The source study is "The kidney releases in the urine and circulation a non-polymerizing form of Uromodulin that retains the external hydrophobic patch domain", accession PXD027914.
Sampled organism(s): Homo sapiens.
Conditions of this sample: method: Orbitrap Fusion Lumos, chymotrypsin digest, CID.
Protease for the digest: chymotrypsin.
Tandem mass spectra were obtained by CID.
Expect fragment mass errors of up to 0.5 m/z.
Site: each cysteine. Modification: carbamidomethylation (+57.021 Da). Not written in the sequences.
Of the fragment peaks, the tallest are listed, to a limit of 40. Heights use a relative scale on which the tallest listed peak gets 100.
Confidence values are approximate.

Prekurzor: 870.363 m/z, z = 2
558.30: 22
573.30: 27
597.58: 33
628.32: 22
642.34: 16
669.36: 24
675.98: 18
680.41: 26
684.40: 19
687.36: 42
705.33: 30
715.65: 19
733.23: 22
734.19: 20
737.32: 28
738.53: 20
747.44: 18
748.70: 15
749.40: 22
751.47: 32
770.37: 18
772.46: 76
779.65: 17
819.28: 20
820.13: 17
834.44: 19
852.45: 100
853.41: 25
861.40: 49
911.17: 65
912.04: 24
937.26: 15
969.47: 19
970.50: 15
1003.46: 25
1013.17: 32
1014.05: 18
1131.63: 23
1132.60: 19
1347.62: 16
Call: TCPQQSTAESEGATIC
Reliability: toss-up, 40%
What each peak is: 737.32 -> y(7), 937.26 -> y(9), 1003.46 -> b(9), 1347.62 -> b(13), 684.40 -> b(6)-H2O, 861.40 -> prec-H2O(2+)